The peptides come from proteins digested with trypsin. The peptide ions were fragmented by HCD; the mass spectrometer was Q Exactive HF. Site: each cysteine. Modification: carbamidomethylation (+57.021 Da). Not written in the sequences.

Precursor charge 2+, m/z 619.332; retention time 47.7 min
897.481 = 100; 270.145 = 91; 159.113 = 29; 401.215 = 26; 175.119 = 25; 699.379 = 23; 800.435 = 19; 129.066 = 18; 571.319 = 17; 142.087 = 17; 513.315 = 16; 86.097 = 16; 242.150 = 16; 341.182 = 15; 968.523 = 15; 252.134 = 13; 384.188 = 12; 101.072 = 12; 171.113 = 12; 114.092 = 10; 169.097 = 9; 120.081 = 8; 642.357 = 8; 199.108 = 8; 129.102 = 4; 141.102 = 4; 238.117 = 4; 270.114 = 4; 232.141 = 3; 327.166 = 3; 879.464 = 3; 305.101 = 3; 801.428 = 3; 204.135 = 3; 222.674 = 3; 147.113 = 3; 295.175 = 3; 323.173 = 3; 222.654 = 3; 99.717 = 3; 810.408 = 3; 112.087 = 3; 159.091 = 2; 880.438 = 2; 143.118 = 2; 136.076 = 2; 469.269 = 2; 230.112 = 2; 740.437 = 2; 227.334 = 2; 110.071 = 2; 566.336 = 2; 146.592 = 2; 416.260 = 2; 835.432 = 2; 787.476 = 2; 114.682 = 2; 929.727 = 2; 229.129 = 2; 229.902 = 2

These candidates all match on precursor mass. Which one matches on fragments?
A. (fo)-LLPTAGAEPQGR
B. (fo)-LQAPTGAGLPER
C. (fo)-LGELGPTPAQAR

The answer is (fo)-LQAPTGAGLPER, option B. b and y ions with a match: 3 for A, 11 for B and 3 for C.

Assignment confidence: 85%
Fragment matches:
y9: 897.481
b2: 270.145
y3: 401.215
y1: 175.119
y7: 699.379
y8: 800.435
int(GA): 129.066
y5: 571.319
b1: 142.087
imm L/I: 86.097
a2: 242.150
b3: 341.182
y10: 968.523
b2-18: 252.134
y3-17: 384.188
imm Q: 101.072
int(GL): 171.113
a1: 114.092
int(AP): 169.097
y6: 642.357
int(PT): 199.108
int(AP-28): 141.102
int(APTG): 327.166
y9-18: 879.464
b3-18: 323.173
imm R-17: 112.087
int(GL-28): 143.118
int(TGA): 230.112